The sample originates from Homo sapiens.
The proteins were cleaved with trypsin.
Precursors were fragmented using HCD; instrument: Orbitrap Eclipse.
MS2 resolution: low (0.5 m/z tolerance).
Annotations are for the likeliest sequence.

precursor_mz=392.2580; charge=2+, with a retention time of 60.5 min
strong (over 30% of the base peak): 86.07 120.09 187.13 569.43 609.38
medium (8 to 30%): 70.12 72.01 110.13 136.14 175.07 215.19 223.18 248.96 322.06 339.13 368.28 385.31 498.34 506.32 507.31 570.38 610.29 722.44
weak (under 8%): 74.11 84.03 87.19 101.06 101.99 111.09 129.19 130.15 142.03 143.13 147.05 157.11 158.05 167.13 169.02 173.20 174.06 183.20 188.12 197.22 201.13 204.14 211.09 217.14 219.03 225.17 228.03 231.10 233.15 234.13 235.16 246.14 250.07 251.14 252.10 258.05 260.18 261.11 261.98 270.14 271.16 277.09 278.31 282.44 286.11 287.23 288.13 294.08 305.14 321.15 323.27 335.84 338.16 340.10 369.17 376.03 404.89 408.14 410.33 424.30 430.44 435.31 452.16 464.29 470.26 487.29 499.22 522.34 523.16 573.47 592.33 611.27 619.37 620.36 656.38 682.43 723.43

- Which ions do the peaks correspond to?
  86.07 is immonium L/I, 187.13 is a2+, 569.43 is y5+, 609.38 is b6+, 175.07 is y1+, 215.19 is b2+, 570.38 is y5+ isotope, 385.31 is y3+, 368.28 is y3-NH3+, 610.29 is b6+ isotope, 498.34 is y4+, 70.12 is immonium P, 157.11 is y1-H2O+, 286.11 is b3+, 499.22 is y4+ isotope, 197.22 is b2-H2O+, 288.13 is y2+, 682.43 is y6+, 74.11 is a1+, 369.17 is y3-NH3+ isotope

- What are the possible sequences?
  TLALPLR (very strong, 99%)

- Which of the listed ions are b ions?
  b2, b3 and b6.